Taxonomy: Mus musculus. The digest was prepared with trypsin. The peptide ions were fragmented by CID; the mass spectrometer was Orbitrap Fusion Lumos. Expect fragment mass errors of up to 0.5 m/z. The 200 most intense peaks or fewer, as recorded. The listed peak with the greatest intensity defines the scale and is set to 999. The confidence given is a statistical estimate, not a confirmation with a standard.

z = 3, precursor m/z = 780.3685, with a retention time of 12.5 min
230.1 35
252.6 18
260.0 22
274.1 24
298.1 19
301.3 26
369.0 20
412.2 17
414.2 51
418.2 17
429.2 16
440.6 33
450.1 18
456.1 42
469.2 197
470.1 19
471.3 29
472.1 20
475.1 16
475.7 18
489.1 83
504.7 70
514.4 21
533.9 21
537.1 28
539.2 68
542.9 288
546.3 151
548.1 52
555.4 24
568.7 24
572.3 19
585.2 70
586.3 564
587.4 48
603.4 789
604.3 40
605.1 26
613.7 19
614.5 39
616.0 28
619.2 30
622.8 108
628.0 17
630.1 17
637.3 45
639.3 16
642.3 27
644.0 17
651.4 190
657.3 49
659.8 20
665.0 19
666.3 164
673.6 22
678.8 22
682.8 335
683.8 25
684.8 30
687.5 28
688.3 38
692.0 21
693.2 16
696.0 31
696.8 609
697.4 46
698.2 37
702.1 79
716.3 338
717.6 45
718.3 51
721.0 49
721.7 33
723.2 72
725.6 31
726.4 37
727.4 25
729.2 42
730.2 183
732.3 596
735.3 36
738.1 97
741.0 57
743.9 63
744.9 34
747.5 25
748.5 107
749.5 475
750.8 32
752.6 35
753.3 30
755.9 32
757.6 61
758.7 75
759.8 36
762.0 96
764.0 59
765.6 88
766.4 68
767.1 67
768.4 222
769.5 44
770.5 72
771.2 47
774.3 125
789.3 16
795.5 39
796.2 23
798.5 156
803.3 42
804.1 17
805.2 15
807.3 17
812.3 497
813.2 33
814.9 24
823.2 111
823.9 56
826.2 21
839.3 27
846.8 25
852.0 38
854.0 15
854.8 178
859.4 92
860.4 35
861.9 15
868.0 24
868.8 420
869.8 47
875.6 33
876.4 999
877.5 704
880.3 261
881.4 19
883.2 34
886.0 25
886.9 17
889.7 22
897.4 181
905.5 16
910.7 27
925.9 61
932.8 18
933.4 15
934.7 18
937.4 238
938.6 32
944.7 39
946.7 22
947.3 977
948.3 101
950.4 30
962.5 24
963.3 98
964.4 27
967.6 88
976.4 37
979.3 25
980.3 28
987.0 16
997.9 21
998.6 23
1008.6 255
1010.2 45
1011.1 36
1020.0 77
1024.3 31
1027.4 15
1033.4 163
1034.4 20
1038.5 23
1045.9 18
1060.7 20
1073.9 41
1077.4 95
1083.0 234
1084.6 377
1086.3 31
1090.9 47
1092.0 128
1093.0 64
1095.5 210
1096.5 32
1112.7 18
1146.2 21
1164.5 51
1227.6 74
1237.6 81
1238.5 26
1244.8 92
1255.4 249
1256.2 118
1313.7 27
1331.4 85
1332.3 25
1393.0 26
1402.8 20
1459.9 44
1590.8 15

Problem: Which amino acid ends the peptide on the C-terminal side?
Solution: R (arginine).

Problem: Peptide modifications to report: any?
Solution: Yes. Modification list: a TMT 6/10/11-plex tag on the N-terminus, carbamidomethylation on C10 and carbamidomethylation on C13.

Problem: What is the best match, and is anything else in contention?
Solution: {"[TMT6plex]-ALGDYMGASC[Carbamidomethyl]HAC[Carbamidomethyl]IGGTNVR": 0.99}

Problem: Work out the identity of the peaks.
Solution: 274.1 is y2+; 301.3 is b1+; 414.2 is b2+; 469.2 is b7++; 489.1 is y4+; 542.9 is y10++; 546.3 is y5+; 586.3 is b4+; 587.4 is b4+ isotope; 603.4 is y6+; 604.3 is y6+ isotope; 622.8 is y11++; 666.3 is y12++; 696.8 is b11++; 716.3 is y7+; 730.2 is y14++; 732.3 is b12++; 749.5 is b5+; 774.3 is precursor-H2O+++; 812.3 is b13++; 859.4 is y8-NH3+; 860.4 is y8-NH3+ isotope; 868.8 is b14++; 876.4 is y8+; 880.3 is b6+; 881.4 is b6+ isotope; 897.4 is b15++; 937.4 is b7+; 938.6 is b7+ isotope; 947.3 is y9+; 948.3 is y9+ isotope; 963.3 is y18++; 967.6 is b17-H2O++; 1008.6 is b8+; 1033.4 is b18++; 1077.4 is b9-H2O+; 1083.0 is b19++; 1084.6 is y10+; 1095.5 is b9+; 1096.5 is b9+ isotope; 1255.4 is b10+; 1256.2 is b10+ isotope; 1331.4 is y12+; 1332.3 is y12+ isotope

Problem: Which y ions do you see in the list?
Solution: y2, y4, y5, y6, y7, y8, y9, y10, y11, y12, y14 and y18.

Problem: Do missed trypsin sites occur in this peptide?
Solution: Zero.

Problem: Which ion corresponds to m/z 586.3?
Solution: Peak at m/z 586.3, assigned b4+: the first 4 residues (ALGD), charge 1+.

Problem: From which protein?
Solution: Eukaryotic initiation factor 4A-I (Eif4a1, P60843), residues 122 to 141.